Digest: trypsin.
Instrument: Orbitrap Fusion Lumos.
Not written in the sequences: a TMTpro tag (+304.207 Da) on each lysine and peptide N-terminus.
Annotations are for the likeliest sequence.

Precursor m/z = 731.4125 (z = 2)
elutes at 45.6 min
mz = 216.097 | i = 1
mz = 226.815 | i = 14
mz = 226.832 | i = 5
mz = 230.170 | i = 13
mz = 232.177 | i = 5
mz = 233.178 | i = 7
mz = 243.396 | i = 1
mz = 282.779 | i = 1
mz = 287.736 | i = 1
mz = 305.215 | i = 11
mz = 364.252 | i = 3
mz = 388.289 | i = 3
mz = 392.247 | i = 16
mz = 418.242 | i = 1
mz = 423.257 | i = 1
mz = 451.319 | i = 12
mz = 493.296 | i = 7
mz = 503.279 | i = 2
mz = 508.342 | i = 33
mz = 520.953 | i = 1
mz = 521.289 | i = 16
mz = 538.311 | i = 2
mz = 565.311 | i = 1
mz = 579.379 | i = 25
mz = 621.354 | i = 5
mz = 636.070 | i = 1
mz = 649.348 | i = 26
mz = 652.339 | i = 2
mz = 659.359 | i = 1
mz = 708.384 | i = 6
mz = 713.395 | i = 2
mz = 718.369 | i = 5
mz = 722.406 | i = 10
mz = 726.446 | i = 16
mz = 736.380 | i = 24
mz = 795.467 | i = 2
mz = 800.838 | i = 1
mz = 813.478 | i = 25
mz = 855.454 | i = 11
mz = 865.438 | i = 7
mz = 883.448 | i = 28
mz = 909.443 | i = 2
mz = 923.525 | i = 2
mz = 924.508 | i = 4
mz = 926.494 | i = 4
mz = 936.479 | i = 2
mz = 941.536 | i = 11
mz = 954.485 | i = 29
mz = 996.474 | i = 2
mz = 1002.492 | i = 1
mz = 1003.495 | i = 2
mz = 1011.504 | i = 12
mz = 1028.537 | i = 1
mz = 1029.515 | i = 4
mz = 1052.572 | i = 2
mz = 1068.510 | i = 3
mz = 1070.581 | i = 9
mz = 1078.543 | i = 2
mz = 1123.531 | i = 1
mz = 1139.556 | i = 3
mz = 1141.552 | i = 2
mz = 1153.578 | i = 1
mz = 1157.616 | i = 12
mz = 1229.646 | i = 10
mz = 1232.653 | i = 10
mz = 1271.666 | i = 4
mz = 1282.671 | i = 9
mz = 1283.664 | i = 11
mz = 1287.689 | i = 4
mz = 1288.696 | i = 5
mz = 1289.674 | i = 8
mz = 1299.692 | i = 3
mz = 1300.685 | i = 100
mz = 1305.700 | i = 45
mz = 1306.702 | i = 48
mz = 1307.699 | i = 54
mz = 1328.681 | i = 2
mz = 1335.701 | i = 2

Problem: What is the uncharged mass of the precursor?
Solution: Evaluating 2 × (m/z − 1.00728) gives 1460.810 Da.

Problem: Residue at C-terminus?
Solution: K, lysine.

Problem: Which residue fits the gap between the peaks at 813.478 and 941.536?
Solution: The gap amounts to 128.058; the matching residue is glutamine (Q) at residue mass 128.059.

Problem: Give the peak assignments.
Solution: y1 +K 451.32, y2 +G 508.34, y3 +A 579.38, y4 +F 726.45, y5 +S 813.48, y6 +Q 941.54, y7 +E 1070.58, b1 +S 392.25, b2 +E 521.29, b3 +Q 649.35, b4 +S 736.38, b5 +F 883.45, b6 +A 954.49, b7 +G 1011.50, y5-H2O 795.47, y6-H2O 923.53, y6-NH3 924.51, y7-H2O 1052.57, b2-H2O 503.28, b4-H2O 718.37, b5-H2O 865.44, b6-H2O 936.48, a1 364.25, a2 493.30, a3 621.35, a4 708.38, a5 855.45, a6 926.49, p-H2O++ 722.41, int QS 216.10, whole tag 305.22

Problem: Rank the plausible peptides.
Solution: SEQSFAGK
Est. probability: 0.99

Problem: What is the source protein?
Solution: Arginine N-succinyltransferase (astA, Q6MRF7), residues 42 to 49.

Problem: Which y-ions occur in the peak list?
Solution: y1, y2, y3, y4, y5, y6 and y7.

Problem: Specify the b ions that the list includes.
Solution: b1, b2, b3, b4, b5, b6 and b7.

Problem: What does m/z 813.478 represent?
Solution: At m/z 813.478: y5, corresponding to the last 5 residues (SFAGK), charge 1+.